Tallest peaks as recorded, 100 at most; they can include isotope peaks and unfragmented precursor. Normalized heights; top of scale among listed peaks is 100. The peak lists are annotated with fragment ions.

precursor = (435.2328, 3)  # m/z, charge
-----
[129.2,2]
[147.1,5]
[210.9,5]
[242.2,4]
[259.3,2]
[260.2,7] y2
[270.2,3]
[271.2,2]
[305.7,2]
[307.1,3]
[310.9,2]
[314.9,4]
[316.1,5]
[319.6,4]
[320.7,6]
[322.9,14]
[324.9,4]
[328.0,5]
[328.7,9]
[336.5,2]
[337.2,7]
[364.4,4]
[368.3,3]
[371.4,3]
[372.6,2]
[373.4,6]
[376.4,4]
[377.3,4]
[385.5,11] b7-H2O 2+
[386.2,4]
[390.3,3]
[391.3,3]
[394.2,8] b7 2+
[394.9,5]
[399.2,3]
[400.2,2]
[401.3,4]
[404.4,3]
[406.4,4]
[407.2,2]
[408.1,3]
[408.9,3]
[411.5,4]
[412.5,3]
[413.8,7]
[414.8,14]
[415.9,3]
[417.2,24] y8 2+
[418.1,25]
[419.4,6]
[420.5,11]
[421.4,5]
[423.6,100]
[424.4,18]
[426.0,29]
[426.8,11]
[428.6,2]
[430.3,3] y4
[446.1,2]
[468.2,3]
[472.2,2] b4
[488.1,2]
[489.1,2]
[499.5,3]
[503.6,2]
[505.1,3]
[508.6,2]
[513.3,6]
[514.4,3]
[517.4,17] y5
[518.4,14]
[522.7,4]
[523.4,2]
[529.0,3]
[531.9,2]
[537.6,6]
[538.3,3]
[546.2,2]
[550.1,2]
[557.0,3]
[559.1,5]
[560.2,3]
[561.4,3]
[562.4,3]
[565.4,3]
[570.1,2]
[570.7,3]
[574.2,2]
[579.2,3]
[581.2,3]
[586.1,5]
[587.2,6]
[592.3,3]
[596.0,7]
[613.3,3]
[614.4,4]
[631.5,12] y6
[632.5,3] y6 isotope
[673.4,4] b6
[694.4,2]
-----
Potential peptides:
* LKDDSNNSGIIK (99%)
Calculated monoisotopic mass: 1302.6779 Da | Precursor error: -1.1 ppm | Bonds covered: 5 of 11 | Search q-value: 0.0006 | Precursor neutral mass: 1302.677 Da

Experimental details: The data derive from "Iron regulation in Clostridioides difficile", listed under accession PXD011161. Species: Clostridioides difficile 050-P50-2011. Sample details: material: cells (cytoplasmic proteome); genotype: wild type; treatment: low iron; dose: 0.2 µM iron; time: exponential growth phase; medium: Clostridium difficile minimal medium (CDMM). Digestion: trypsin. Note that the data were acquired on LTQ Orbitrap Elite with CID fragmentation. MS2 resolution: low (0.5 m/z tolerance).